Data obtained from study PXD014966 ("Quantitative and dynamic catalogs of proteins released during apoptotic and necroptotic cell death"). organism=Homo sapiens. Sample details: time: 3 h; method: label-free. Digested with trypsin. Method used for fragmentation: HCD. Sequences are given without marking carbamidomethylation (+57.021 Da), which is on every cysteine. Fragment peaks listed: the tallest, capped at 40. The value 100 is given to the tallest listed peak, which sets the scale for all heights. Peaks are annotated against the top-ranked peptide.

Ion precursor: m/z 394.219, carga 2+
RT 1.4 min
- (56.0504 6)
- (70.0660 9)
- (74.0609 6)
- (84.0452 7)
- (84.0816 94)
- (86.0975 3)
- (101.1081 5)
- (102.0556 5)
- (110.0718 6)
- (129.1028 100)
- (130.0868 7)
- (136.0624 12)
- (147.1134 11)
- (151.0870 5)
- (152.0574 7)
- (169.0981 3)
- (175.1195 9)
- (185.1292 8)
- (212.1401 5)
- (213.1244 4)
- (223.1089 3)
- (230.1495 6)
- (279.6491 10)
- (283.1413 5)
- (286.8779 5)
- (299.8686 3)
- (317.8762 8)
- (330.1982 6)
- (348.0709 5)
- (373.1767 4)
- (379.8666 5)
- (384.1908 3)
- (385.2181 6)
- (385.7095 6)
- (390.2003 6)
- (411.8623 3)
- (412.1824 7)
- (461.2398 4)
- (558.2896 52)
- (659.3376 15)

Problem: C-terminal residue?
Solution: That is lysine (K).

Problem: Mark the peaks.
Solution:
imm(P)	70.0660
imm(T)	74.0609
imm(E-H2O)	84.0452
imm(K-NH3)	84.0816
a1+	101.1081
imm(E)	102.0556
y1-H2O+	129.1028
y1-NH3+	130.0868
y1+	147.1134
b2-H2O+	212.1401
b2-NH3+	213.1244
b2+	230.1495
y5++	279.6491
internal PAN	283.1413
y3-NH3+	373.1767
internal TPAN	384.1908
precursor-H2O++	385.2181
precursor-NH3++	385.7095
y3+	390.2003
internal PANE	412.1824
y4+	461.2398
y5+	558.2896
y6+	659.3376

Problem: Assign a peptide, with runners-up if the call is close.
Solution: {"KTPANEK": "very strong, 99%"}

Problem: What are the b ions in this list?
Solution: b2.

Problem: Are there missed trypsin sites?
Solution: 1, on the C-terminal side of K1.

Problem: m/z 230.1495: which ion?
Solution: m/z 230.1495 is due to b2+, that is, the first 2 residues (KT), charge 1+.

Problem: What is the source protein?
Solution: Ribosomal L1 domain-containing protein 1 (RSL1D1, O76021), residues 374 to 380.